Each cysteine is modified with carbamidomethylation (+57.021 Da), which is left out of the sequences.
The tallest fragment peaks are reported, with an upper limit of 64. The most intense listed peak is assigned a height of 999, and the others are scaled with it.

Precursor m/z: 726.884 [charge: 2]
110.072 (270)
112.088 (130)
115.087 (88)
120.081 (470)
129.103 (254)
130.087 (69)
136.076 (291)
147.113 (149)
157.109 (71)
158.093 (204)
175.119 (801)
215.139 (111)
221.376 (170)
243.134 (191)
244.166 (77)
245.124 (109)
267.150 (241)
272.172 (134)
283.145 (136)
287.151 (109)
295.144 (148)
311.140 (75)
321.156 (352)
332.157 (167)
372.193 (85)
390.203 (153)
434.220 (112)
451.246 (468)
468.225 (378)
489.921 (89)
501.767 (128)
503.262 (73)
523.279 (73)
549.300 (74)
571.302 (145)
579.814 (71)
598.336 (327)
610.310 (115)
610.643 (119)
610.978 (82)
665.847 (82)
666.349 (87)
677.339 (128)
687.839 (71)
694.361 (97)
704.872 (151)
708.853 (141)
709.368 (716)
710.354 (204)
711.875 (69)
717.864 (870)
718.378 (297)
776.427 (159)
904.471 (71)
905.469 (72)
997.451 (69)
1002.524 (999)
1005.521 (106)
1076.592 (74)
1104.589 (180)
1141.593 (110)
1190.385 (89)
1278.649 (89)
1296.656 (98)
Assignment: FFRPENITVSSR (0.99)
Calculated mass: 1451.7521 Da
Bonds covered: 8 of 11
Source protein: Trafficking protein particle complex subunit 8 (TRAPPC8, Q9Y2L5)
Position in protein: 1289-1300
Residues whose order the peaks leave open: N6-I7
Peak labels: {"1002.524": "y9", "175.119": "y1", "120.081": "imm F", "451.246": "b3", "718.378": "parent-17(2+)", "267.150": "a2", "158.093": "y1-17", "1104.589": "b9", "332.157": "y3-17", "776.427": "y7", "295.144": "b2", "571.302": "y10-17(2+)", "112.088": "imm R-17", "501.767": "y9(2+)", "677.339": "b5", "434.220": "b3-17", "215.139": "internal IT", "1141.593": "y10-17", "245.124": "y2-17", "1005.521": "b8", "1278.649": "b11", "549.300": "y5", "1076.592": "a9", "503.262": "b8(2+)", "905.469": "y8", "157.109": "y1-18", "579.814": "y10(2+)", "904.471": "b7"}

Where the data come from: The sample material stems from Homo sapiens. Digestion was done with trypsin. Ions fragmented via HCD.